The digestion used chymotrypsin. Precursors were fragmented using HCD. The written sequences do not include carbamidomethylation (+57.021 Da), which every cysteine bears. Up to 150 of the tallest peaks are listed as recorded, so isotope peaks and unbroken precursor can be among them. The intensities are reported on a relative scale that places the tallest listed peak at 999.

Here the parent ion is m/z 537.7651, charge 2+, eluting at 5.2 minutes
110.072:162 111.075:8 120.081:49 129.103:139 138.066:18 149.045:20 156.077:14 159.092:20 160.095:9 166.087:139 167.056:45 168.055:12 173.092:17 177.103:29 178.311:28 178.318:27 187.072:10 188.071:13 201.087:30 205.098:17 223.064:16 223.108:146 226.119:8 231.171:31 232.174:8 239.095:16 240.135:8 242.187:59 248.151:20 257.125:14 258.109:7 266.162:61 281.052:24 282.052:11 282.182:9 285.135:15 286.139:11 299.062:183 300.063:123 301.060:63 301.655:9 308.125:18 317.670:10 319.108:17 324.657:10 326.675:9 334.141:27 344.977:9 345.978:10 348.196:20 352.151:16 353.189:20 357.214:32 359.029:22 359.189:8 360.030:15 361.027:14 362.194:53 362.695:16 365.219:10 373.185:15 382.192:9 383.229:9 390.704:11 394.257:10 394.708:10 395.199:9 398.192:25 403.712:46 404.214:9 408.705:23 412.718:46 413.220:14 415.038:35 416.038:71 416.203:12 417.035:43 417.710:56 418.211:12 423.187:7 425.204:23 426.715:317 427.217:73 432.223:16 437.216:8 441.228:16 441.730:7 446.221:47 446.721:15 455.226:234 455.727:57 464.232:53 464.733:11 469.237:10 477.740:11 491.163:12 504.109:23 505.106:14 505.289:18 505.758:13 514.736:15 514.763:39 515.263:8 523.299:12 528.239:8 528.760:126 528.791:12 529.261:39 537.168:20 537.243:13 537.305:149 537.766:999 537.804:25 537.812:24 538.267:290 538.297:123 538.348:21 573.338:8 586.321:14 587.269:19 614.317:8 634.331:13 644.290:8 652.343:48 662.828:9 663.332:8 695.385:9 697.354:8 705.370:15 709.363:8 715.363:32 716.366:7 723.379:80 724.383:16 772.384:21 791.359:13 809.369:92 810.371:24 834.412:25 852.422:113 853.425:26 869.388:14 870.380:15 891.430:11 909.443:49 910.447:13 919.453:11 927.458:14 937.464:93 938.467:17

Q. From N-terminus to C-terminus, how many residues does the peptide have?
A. Number of residues: 9.

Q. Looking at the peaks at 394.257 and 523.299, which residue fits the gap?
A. The peaks are 129.042 apart, matching glutamate (E) with residue mass 129.043.

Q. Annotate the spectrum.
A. y1 = 166.087 | y2 = 223.108 | y3 = 352.151 | y4 = 423.187 | y7 = 809.369 | y8 = 937.464 | y8++ = 469.237 | b2 = 266.162 | b3 = 394.257 | b4 = 523.299 | b5 = 652.343 | b5++ = 326.675 | b6 = 723.379 | b6++ = 362.194 | b7 = 852.422 | b7++ = 426.715 | b8 = 909.443 | b8++ = 455.226 | y2-H2O = 205.098 | y3-H2O = 334.141 | y7-H2O = 791.359 | y8-H2O = 919.453 | b2-H2O = 248.151 | b4-H2O = 505.289 | b5-H2O = 634.331 | b5-H2O++ = 317.670 | b6-H2O = 705.370 | b6-H2O++ = 353.189 | b7-H2O = 834.412 | b7-H2O++ = 417.710 | b8-H2O = 891.430 | b8-H2O++ = 446.221 | a6 = 695.385 | precursor-H2O++ = 528.760 | precursor++ = 537.766 | int. EA-CO = 173.092 | int. EG = 187.072 | int. EA = 201.087 | int. AEG = 258.109 | H immonium = 110.072 | F immonium = 120.081 | H immonium M+1 = 111.075 | b6++ M+1 = 362.695 | b7-H2O++ M+1 = 418.211 | b7++ M+1 = 427.217 | b8-H2O++ M+1 = 446.721 | b8++ M+1 = 455.727 | precursor-H2O++ M+1 = 529.261 | precursor++ M+1 = 538.267 | b6 M+1 = 724.383 | y7 M+1 = 810.371 | b7 M+1 = 853.425 | b8 M+1 = 910.447 | y8 M+1 = 938.467

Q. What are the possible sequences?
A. HKKEEAEGF, 99%

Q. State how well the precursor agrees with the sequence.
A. Compared with the calculated m/z (537.7644), the error amounts to +1.4 ppm.